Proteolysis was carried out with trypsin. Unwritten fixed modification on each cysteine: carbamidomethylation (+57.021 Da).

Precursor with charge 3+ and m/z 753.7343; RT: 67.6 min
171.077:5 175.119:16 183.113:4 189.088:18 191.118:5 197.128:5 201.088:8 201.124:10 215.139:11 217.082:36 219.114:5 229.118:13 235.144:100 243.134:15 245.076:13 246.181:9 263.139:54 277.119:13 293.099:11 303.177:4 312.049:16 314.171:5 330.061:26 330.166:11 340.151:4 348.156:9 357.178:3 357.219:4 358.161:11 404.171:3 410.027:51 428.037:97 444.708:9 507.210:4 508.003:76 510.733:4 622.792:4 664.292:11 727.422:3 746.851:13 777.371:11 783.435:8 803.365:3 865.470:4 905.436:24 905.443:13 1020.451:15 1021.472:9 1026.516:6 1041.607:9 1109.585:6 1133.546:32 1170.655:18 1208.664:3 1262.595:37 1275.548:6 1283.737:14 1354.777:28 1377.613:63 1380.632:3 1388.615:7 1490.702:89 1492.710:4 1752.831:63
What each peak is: 246.181 [y2 +VK], 1041.607 [y9], 1170.655 [y10 +E], 1283.737 [y11 +L], 1354.777 [y12 +A], 727.422 [y13^2 +V], 865.470 [y15^2 +FE], 217.082 [b2 +SE], 330.166 [b3 +L], 905.436 [b8], 357.219 [y3-H2O], 783.435 [y14-NH3^2], 189.088 [a2]
Best hit: SELEAFEVALENVRPTVEVK
Match probability: 0.90
Modified residues: none | Mass error: +0.7 ppm | Bond coverage: 9 of 19 | Observed mass: 2258.181 Da